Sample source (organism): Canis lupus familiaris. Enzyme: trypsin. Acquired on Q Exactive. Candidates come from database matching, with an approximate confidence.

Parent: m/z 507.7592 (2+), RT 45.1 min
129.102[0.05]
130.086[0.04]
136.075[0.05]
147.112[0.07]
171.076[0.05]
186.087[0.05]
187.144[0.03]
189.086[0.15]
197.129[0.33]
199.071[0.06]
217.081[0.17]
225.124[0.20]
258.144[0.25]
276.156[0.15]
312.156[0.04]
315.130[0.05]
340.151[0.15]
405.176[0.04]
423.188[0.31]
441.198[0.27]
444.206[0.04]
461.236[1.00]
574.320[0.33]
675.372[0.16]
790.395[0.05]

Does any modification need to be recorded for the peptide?
Yes, the peptide carries cyclisation to pyroglutamate on the N-terminus.

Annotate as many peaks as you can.
y(1)+ 147.112, y(2)+ 276.156, y(4)+ 461.236, y(5)+ 574.320, y(6)+ 675.372, y(7)+ 790.395, b(2)+ 225.124, b(3)+ 340.151, b(4)+ 441.198, y(1)-H2O+ 129.102, y(1)-NH3+ 130.086, y(2)-H2O+ 258.144, y(4)-NH3+ 444.206, b(4)-H2O+ 423.188, a(2)+ 197.129, a(3)+ 312.156, int. GQ 186.087, int. DT-CO 189.086, int. DT-H2O 199.071, int. DT 217.081, int. GQE 315.130

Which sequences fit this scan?
(pyro)-QLDTLGQEK, 0.99

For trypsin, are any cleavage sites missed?
The peptide contains none.